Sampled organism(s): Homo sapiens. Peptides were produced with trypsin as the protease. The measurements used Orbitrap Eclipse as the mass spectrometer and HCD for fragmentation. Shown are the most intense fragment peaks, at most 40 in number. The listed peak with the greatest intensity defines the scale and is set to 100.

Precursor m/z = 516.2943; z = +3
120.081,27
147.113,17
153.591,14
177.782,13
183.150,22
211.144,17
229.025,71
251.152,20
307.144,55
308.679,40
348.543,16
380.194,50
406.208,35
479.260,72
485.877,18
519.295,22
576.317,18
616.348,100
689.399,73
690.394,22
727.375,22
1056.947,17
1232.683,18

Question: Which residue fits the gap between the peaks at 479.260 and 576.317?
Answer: Subtraction gives 97.057, which matches the residue mass of proline (P) (97.053).

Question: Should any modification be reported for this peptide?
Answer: Yes. The peptide carries the following: carbamidomethylation on C12.

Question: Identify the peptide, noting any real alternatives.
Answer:
- IHEVPLLEPLVC(cam)K (confidence 99%)

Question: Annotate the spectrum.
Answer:
147.113 → y1
183.150 → internal PL-CO
211.144 → internal PL
251.152 → b2
307.144 → y2
308.679 → y5^2+
380.194 → b3
406.208 → y3
479.260 → b4
519.295 → y4
576.317 → b5
616.348 → y5
689.399 → b6
727.375 → y6-H2O